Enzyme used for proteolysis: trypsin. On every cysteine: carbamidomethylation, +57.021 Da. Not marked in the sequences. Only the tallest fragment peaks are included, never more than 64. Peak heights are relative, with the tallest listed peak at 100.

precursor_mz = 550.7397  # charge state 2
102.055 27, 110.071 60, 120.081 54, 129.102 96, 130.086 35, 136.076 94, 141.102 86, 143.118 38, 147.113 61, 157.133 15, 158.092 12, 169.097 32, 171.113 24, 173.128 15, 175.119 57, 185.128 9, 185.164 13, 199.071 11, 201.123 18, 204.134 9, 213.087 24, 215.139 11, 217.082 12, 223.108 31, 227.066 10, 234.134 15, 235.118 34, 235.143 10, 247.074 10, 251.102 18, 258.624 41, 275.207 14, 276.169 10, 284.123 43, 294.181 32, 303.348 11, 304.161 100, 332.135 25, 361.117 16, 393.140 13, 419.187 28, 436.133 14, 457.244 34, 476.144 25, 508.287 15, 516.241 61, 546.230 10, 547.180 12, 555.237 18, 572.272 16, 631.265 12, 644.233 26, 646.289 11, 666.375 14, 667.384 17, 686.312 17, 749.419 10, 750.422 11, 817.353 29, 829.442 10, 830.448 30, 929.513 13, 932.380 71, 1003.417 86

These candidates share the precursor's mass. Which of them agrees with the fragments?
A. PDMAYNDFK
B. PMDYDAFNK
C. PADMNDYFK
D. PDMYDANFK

C = PADMNDYFK.

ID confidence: secure, 99%
Assignments:
129.102  y1-18
136.076  immonium Y
1003.417  y8
141.102  a2
932.380  y7
147.113  y1
120.081  immonium F
284.123  b3
130.086  y1-17
457.244  y3
294.181  y2
169.097  b2
817.353  y6
644.233  b6
476.144  int DMND
686.312  y5
361.117  int DMN
572.272  y4
393.140  int NDY
276.169  y2-18
247.074  int DM